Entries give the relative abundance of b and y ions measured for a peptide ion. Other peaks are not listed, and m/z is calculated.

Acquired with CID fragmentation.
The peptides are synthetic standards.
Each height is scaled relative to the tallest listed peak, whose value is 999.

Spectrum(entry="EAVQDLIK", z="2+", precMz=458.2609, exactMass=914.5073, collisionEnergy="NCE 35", ions=[(147.11, 708, "y1"), (201.09, 83, "b2"), (244.66, 28, "y4²⁺"), (260.20, 305, "y2"), (300.16, 42, "b3"), (308.69, 69, "y5²⁺"), (358.22, 402, "y6²⁺"), (373.28, 222, "y3"), (393.74, 55, "y7²⁺"), (428.21, 55, "b4"), (488.31, 999, "y4"), (543.24, 14, "b5"), (616.37, 805, "y5"), (656.33, 14, "b6"), (715.43, 153, "y6"), (769.41, 28, "b7")])

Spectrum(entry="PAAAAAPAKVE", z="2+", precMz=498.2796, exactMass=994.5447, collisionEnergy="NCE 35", ions=[(148.06, 30, "y1"), (169.10, 140, "b2"), (240.13, 300, "b3"), (247.13, 80, "y2"), (311.17, 310, "b4"), (375.22, 90, "y3"), (378.72, 20, "y8²⁺"), (382.21, 410, "b5"), (414.23, 10, "y9²⁺"), (424.75, 310, "b10²⁺"), (446.26, 40, "y4"), (449.75, 70, "y10²⁺"), (453.25, 679, "b6"), (543.31, 999, "y5"), (550.30, 30, "b7"), (614.35, 709, "y6"), (621.34, 90, "b8"), (685.39, 470, "y7"), (749.43, 180, "b9"), (756.43, 210, "y8"), (827.46, 320, "y9"), (848.50, 160, "b10"), (898.50, 50, "y10")])

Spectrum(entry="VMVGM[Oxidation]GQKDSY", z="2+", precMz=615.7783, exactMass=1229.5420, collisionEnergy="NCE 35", ions=[(182.08, 92, "y1"), (231.12, 368, "b2"), (269.11, 184, "y2"), (330.18, 138, "b3"), (384.14, 34, "y3"), (387.21, 46, "b4"), (422.68, 34, "y7²⁺"), (451.19, 23, "y8²⁺"), (481.73, 115, "b9²⁺"), (500.72, 999, "y9²⁺"), (512.24, 264, "y4"), (525.24, 735, "b10²⁺"), (534.24, 207, "b5"), (566.24, 172, "y10²⁺"), (591.26, 34, "b6"), (640.29, 34, "y5"), (697.32, 218, "y6"), (719.32, 149, "b7"), (844.35, 92, "y7"), (847.42, 115, "b8"), (901.37, 689, "y8"), (962.44, 287, "b9"), (1000.44, 620, "y9"), (1049.48, 218, "b10"), (1131.48, 23, "y10")])